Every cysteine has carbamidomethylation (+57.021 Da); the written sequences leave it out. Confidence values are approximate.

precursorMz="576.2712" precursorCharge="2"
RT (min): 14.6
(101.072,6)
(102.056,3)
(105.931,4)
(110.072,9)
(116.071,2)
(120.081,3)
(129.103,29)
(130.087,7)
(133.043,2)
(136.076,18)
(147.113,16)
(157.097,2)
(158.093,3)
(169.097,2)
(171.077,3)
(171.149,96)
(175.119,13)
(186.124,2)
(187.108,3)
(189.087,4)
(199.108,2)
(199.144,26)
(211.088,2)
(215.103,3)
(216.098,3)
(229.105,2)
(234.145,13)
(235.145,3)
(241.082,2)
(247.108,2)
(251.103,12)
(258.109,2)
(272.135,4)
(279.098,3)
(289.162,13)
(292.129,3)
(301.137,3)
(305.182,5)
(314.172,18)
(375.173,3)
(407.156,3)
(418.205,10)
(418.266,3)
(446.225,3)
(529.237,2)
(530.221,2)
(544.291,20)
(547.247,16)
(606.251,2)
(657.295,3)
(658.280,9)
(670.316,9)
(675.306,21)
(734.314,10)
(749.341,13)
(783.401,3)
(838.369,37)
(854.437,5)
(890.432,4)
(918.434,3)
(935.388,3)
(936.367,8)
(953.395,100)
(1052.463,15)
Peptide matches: {"VVDYQEENR": "99%"}
Elemental formula: C48H74N14O19
Theoretical neutral mass: 1150.5255 Da
Error: +2.1 ppm
Share of listed intensity explained: 69%
Cleavages seen: 8 of 8
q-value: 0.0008
Protein: Adenylyl cyclase-associated protein (LOC116292297, A0A6P8HGA7)
Measured neutral mass: 1150.528 Da
Fragment ions:
- 101.072: imm. Q
- 102.056: imm. E
- 136.076: imm. Y
- 158.093: y1-NH3
- 171.149: a2
- 175.119: y1
- 187.108: internal-VD-CO
- 199.144: b2
- 215.103: internal-VD
- 251.103: internal-DY-CO
- 258.109: internal-QE
- 272.135: y2-NH3
- 279.098: internal-DY
- 289.162: y2
- 292.129: internal-YQ
- 314.172: b3
- 407.156: internal-DYQ
- 418.205: y3
- 529.237: y4-H2O
- 530.221: y4-NH3
- 547.247: y4
- 657.295: y5-H2O
- 658.280: y5-NH3
- 675.306: y5
- 838.369: y6
- 935.388: y7-H2O
- 936.367: y7-NH3
- 953.395: y7
- 1052.463: y8

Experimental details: The biological source of the sample is Actinia fragacea. Recorded for this sample: extract: SDT buffer protein extract, trypsin digest. The peptides come from proteins digested with trypsin. Tandem mass spectra were obtained on Q Exactive HF by means of HCD fragmentation.